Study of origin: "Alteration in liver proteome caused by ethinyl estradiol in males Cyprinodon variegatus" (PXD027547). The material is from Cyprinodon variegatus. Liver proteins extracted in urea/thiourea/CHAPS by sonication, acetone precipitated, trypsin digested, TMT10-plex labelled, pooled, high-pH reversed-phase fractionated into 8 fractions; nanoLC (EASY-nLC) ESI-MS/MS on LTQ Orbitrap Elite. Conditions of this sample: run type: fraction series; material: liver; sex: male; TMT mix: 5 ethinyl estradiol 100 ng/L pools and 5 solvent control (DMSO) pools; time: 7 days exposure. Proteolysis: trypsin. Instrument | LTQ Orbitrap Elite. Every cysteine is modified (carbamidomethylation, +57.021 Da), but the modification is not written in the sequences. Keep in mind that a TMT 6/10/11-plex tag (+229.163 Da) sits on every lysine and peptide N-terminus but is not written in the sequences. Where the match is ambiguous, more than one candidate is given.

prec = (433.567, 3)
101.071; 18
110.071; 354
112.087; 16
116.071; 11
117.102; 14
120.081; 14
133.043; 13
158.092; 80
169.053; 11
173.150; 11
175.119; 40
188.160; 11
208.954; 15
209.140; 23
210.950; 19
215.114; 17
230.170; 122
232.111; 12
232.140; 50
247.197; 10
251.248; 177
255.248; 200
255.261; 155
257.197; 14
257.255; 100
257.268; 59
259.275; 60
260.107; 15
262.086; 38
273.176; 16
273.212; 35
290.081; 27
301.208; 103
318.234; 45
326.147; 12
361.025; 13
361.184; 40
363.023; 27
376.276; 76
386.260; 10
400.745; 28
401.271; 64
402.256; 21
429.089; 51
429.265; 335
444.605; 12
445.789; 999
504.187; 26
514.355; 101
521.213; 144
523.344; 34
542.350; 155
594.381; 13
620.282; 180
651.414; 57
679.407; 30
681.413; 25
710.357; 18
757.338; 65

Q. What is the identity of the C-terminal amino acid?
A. R, arginine.

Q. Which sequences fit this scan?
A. AQLHVCEGR - 99%

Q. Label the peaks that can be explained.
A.
mz,ion
101.071,Imm-Q
110.071,Imm-H
112.087,Imm-R-NH3
133.043,Imm-C(cam)
158.092,y1-NH3
175.119,y1
215.114,y2-NH3
230.170,whole tag
232.111,internal VC-CO
232.140,y2
260.107,internal VC
262.086,internal CE-CO
273.212,a1
290.081,internal CE
301.208,b1
361.184,y3
401.271,a2
429.265,b2
504.187,y4-NH3
514.355,a3
521.213,y4
542.350,b3
620.282,y5
651.414,a4
679.407,b4
757.338,y6